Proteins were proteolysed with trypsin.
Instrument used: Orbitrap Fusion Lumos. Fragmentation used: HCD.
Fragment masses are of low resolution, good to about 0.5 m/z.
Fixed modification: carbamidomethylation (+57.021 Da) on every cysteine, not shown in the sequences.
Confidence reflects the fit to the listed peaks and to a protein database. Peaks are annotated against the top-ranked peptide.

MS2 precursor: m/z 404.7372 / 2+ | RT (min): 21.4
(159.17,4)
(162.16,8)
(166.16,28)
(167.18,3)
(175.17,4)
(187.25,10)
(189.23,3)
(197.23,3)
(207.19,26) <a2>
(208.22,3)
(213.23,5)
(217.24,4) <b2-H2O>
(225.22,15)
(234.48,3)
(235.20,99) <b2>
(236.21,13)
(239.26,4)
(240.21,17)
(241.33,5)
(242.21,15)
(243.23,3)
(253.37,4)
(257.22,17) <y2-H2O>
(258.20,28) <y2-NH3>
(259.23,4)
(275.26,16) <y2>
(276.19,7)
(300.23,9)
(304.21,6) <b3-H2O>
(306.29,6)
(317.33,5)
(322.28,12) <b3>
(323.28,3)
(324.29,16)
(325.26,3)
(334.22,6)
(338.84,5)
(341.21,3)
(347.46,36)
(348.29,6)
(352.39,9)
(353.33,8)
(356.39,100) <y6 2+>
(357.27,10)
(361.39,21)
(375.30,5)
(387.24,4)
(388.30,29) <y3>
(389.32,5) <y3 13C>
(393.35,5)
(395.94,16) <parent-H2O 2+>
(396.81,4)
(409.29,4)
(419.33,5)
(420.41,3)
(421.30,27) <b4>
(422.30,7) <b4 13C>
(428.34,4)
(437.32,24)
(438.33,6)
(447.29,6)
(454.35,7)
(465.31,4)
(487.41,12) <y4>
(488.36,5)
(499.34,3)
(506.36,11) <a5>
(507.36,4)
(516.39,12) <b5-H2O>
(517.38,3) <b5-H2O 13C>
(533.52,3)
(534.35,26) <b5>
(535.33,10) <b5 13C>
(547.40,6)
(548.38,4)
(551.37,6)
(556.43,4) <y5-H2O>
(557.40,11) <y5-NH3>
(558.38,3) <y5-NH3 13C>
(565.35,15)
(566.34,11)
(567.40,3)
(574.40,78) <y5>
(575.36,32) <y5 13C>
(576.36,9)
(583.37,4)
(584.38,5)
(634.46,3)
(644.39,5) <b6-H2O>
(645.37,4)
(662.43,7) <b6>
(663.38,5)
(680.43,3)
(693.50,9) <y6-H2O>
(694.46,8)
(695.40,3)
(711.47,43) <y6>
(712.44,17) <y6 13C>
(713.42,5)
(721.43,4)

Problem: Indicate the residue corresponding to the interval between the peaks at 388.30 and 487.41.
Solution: Here the gap is 99.11, a match for valine (V) with its residue mass of 99.07.

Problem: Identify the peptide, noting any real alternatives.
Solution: PHSVLQK, probability 99%

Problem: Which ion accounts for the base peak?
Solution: The ion y6 2+ accounts for m/z 356.39: the last 6 residues (HSVLQK), charge 2+.

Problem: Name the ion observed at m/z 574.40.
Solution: The signal at m/z 574.40 corresponds to y5, namely the last 5 residues (SVLQK), charge 1+.

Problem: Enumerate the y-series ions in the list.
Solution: y2, y3, y4, y5 and y6.

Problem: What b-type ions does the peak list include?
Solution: b2, b3, b4, b5 and b6.